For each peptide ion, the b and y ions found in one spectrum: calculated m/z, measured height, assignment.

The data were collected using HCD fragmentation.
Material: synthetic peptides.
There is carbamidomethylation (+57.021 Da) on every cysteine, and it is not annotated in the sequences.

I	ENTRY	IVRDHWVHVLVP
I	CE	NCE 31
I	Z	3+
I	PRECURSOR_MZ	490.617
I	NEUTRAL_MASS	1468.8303
      m/z abundance       ion
 522.2803      1000      b8++
 116.0706       813        y1
 571.8145       549      b9++
 906.4944       295        b7
 628.3566       211     b10++
 677.8907       133     b11++
 215.1390        81        y2
 453.7509        60      b7++
 404.2166        54      b6++
 621.3467        51        b5
 484.2878        39        b4
1043.5533        38        b8
 807.4260        34        b6
 332.2130        32      y6++

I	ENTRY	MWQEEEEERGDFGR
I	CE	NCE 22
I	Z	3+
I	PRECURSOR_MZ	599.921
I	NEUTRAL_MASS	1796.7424
      m/z abundance       ion
 740.8186      1000     y12++
 676.7893       353     y11++
 833.8582       275     y13++
 318.1271       227        b2
 612.2680        97     y10++
 446.1856        42        b3
 379.2088        34        y3
 547.7467        29      y9++
 418.7041        25      y7++
 483.2254        21      y8++
 575.2283        14        b4
 710.2777        11     b11++
 704.2708         6        b5
 354.1828         5      y6++
 624.2535         3      b9++
 707.3583         3        y6
 962.3560         2        b7
 836.4009         2        y7

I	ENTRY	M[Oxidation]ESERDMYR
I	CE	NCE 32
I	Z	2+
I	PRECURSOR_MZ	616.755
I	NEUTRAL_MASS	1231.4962
      m/z abundance       ion
 469.2228      1000        y3
 478.7164       745      y7++
 175.1190       703        y1
 764.2880       467        b6
 370.6790       351      y5++
 584.2497       242        y4
 543.2377       209      y8++
1058.3917       171        b8
 895.3284       151        b7
 277.0853        94        b2
 338.1823        92        y2

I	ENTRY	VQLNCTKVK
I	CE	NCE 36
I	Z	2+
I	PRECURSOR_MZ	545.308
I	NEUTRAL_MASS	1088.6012
      m/z abundance       ion
 862.4815      1000        y7
 228.1343       849        b2
 749.3975       504        y6
 147.1128       222        y1
 635.3545       207        y5
 246.1812       143        y2
 475.3239       138        y4
 374.2762       102        y3
 990.5401        77        y8
 341.2183        61        b3
 495.7737        57      y8++
 431.7444        29      y7++
 455.2613        23        b4
 375.2024        18      y6++

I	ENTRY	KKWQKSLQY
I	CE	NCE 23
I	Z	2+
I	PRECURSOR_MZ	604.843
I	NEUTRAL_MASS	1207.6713
      m/z abundance       ion
 514.3060      1000      b8++
 952.4887       532        y7
 540.7955       495      y8++
 257.1972       347        b2
1080.5836       202        y8
 899.5461       161        b7
 766.4094       121        y6
 638.3508       117        y5
 699.4301       101        b5
 310.1397        78        y2
 443.2765        76        b3
 571.3351        74        b4
 182.0812        48        y1
 510.2558        40        y4
 450.2767        39      b7++

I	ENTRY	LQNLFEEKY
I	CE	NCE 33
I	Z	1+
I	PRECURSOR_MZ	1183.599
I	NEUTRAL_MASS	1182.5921
      m/z abundance       ion
 356.1928      1000        b3
 242.1499       524        b2
 469.2769       389        b4
 715.3297       314        y5
 310.1761       201        y2
 942.4567       170        y7
 568.2613       169        y4
 439.2187       122        y3
 745.3879       119        b6
 616.3453       115        b5
 828.4138       102        y6
 874.4305        96        b7
1002.5255        45        b8
1070.5153        22        y8

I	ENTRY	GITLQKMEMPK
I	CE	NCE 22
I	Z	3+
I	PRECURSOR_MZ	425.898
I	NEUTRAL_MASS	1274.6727
      m/z abundance       ion
 553.2908      1000      y9++
 502.7670       114      y8++
 171.1128       102        b2
 446.2250        63      y7++
 244.1656        48        y2
 763.3841        35        y6
 891.4427        34        y7
 635.2891        27        y5
 375.2061        21        y3
 272.1605        20        b3
 147.1128        11        y1
 382.1957         9      y6++
 318.1482         5      y5++

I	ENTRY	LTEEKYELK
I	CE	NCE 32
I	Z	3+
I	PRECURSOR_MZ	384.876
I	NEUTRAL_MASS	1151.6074
      m/z abundance       ion
 147.1128      1000        y1
 260.1969       872        y2
 552.3028       463        y4
 809.4404       303        y6
 680.3978       217        y5
 389.2395       204        y3
 520.2689       198      y8++
 215.1390       149        b2
 938.4829        62        y7
 340.7025        48      y5++
 405.2238        40      y6++
 469.7451        39      y7++
 893.4251        19        b7
 764.3825        12        b6
 601.3192         9        b5
 344.1816         7        b3
 276.6550         6      y4++
 473.2242         5        b4
 447.2162         4      b7++

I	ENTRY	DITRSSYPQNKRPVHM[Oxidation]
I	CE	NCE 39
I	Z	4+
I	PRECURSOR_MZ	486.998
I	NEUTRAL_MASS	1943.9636
      m/z abundance       ion
 561.7955      1000      y9++
 660.3311       851        b6
 573.2991       792        b5
 572.9581       766    y14+++
 166.0532       584        y1
 303.1122       318        y2
 374.8661       252     y9+++
 449.2398       203      y7++
 229.1183       203        b2
 513.2691       196      y8++
 897.4724       176        y7
 823.3945       156        b7
 643.3271       138     y10++
 499.2333       130        y4
 486.2671        96        b4
 655.3344        73        y5
 783.4294        71        y6
 539.2756        60    y13+++
1025.5309        37        y8
 610.6528        33    y15+++
 730.3592        30     y12++
 328.1709        28      y5++
 243.6372        25      b4++
 392.2184        23      y6++

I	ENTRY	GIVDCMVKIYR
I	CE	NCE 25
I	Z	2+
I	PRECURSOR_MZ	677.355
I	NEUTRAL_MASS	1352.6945
      m/z abundance       ion
 592.3018      1000      y9++
1084.5278       423        y8
 485.2541       324      y7++
 542.7675       316      y8++
 171.1128       239        b2
 579.3613       214        y4
 969.5009       195        y7
1183.5962       183        y9
 678.4297       171        y5
 338.1823       168        y2
 451.2664       153        y3
 809.4702       135        y6
 175.1190       108        y1
1016.5267       101        b9
 270.1812        90        b3
 775.3477        84        b7
 676.2793        82        b6
 648.8438        65     y10++
 385.2082        60        b4
1179.5901        54       b10
 545.2388        30        b5
 903.4427        16        b8

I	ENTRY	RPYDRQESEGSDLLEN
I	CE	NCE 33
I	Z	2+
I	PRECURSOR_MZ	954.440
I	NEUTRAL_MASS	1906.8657
      m/z abundance       ion
 710.8080      1000     b12++
 532.2514       280        b4
 945.4537       253        b7
 888.4134       193     b15++
 581.2678       146      b9++
1376.6288       108       y12
 823.8921        84     b14++
 767.3500        56     b13++
 653.2946        49     b11++
 254.1611        32        b2
 417.2245        32        b3
1491.6558        30       y13

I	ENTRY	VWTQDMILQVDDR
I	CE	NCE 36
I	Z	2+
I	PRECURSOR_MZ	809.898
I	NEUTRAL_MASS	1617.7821
      m/z abundance       ion
 290.1459      1000        y2
 745.3839       916        y6
 175.1190       704        y1
 989.5084       700        y8
1333.6416       699       y11
1104.5354       678        y9
 858.4680       534        y7
 286.1550       505        b2
 632.2998       430        y5
1232.5940       291       y10
 504.2412       274        y4
 405.1729       244        y3
 387.2027        69        b3
 630.2882        20        b5

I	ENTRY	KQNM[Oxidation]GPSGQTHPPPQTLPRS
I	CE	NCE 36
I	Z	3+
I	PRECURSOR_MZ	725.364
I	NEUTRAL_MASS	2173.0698
      m/z abundance       ion
 496.7798      1000      y9++
 448.2534       944      y8++
 992.5524       847        y9
 895.4996       469        y8
 798.4468       347        y7
 399.7271       262      y7++
 828.9263       115     y16++
 359.2037        97        y3
1045.4731        96       b10
1182.5320        89       b11
 591.7697        87     b11++
 800.4155        84     y15++
 573.3355        77        y5
 701.3940        55        y6
 257.1608        51        b2
 959.4655        45     y18++
 944.4254        44        b9
 472.2878        44        y4
 708.3731        36     y13++
1129.6113        34       y10
 523.2402        34     b10++
 565.3093        32     y10++
 575.2606        30        b5
 640.2960        28     b12++
 759.3454        25        b7
 816.3669        25        b8
 518.2391        24        b4
 371.2037        23        b3
 106.0499        22        y1
1230.6589        19       y11
 672.3134        17        b6
 902.4440        16     y17++
 751.8892        15     y14++
 472.7164        13      b9++
 262.1510        11        y2
 615.8331        11     y11++